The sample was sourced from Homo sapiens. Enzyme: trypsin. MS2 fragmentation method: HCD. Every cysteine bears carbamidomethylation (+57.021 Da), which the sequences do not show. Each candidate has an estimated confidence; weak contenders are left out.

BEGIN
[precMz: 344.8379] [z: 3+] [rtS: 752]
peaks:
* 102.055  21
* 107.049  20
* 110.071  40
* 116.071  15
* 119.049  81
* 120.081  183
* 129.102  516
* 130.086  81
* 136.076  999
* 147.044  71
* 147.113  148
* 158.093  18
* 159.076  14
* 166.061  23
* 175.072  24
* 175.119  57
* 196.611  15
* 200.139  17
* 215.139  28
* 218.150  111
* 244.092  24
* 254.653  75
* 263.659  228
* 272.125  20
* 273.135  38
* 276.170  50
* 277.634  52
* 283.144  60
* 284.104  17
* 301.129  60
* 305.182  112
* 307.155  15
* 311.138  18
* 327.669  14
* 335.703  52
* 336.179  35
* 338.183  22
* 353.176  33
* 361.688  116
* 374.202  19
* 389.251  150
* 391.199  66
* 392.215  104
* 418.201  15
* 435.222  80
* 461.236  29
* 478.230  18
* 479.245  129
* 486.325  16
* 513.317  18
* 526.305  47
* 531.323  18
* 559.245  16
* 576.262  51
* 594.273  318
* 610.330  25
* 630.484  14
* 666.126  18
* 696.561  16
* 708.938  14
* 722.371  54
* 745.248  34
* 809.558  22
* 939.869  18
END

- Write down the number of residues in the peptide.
  It contains 9 residues.

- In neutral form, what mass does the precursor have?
  Multiplying (m/z − 1.00728) by 3 gives a neutral mass of 1031.492 Da.

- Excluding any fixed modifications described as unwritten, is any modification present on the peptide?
  Yes, it carries deamidation on N4.

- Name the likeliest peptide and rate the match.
  YFKN[Deamidated]SSSAK
ID confidence: very strong, 99%

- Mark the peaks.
  immonium F 120.08
y1-H2O 129.10
y1-NH3 130.09
immonium Y 136.08
y1 147.11
int. SA 159.08
int. SS 175.07
y4²⁺ 196.61
y2-H2O 200.14
y2 218.15
int. FK 276.17
b4²⁺ 277.63
a2 283.14
y3 305.18
b2 311.14
y7-NH3²⁺ 353.18
y7²⁺ 361.69
y4-H2O 374.20
int. FKN[Deamidated] 391.20
y4 392.22
y8²⁺ 435.22
y5-H2O 461.24
int. FKN[Deamidated]S 478.23
y5 479.25
y6-H2O 576.26
y6 594.27
y7 722.37